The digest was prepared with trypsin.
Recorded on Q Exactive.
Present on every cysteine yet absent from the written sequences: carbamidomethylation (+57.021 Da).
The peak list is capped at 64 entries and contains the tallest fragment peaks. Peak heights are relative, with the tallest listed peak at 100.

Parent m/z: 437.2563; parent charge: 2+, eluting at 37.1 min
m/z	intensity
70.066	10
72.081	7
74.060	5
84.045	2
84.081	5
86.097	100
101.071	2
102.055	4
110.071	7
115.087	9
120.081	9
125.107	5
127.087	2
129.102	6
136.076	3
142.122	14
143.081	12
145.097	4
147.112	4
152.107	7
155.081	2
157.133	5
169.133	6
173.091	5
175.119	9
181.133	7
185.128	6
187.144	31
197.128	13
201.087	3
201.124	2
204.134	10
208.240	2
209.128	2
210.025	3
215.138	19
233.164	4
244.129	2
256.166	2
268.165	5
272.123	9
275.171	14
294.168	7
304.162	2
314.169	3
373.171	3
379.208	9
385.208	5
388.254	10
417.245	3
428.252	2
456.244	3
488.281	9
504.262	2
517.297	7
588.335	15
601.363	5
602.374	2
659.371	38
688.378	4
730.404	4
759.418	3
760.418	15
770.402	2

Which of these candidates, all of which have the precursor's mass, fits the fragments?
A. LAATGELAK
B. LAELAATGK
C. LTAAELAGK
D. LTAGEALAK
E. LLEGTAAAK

Candidate C.

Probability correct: 99%
Fragment ions:
m/z 74.060: imm T
m/z 84.045: imm E-18
m/z 84.081: imm K-17
m/z 86.097: imm L/I
m/z 102.055: imm E
m/z 115.087: int AA-28
m/z 129.102: y1-18
m/z 143.081: int AA
m/z 145.097: int TA-28
m/z 147.112: y1
m/z 155.081: int TA-18
m/z 157.133: int LA-28
m/z 173.091: int TA
m/z 185.128: int LA
m/z 187.144: a2
m/z 197.128: b2-18
m/z 201.087: int AE
m/z 204.134: y2
m/z 215.138: b2
m/z 244.129: int TAA
m/z 268.165: b3-18
m/z 272.123: int AAE
m/z 275.171: y3
m/z 314.169: int AEL
m/z 373.171: int TAAE
m/z 385.208: int AAEL
m/z 388.254: y4
m/z 428.252: parent-18^2
m/z 517.297: y5
m/z 588.335: y6
m/z 659.371: y7
m/z 760.418: y8